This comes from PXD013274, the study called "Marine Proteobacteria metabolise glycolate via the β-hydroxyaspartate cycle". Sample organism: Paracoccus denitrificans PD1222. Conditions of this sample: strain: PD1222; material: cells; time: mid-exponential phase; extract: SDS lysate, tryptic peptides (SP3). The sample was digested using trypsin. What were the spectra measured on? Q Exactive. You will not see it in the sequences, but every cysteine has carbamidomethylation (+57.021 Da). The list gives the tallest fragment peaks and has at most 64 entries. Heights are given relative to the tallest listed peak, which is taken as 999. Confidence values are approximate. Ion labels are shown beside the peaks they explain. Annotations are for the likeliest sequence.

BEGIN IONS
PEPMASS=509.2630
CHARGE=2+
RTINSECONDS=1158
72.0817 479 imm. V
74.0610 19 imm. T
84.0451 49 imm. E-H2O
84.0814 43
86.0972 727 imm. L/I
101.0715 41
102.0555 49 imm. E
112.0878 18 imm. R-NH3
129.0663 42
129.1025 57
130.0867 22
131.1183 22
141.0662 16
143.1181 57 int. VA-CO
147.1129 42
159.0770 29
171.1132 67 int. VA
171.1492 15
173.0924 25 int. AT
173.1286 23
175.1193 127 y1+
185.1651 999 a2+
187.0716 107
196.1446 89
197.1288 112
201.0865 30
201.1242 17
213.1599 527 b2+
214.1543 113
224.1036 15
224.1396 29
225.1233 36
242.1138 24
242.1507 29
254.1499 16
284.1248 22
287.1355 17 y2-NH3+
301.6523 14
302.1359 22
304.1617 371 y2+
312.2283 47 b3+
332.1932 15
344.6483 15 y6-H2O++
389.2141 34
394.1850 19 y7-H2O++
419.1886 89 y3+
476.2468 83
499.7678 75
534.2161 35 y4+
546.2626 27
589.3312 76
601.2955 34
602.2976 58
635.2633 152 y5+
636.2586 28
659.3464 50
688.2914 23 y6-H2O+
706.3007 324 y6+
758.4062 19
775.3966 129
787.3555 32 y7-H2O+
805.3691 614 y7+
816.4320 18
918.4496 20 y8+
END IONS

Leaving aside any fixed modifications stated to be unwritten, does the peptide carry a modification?
Negative.

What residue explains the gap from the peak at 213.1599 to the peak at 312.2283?
A residue mass of 99.0684, that of valine (V), matches the observed gap of 99.0684.

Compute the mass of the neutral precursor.
Subtract 1.00728 from the m/z and multiply the result by 2: 1016.511 Da.

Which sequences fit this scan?
VIVATDDER [0.99]

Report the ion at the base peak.
The peak at m/z 185.1651 belongs to a2+, i.e. the first 2 residues (VI), charge 1+, minus CO.

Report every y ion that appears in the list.
y1, y2, y3, y4, y5, y6, y7 and y8.

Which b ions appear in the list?
b2 and b3.

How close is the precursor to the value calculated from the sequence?
Computed m/z 509.2642, giving -2.3 ppm error.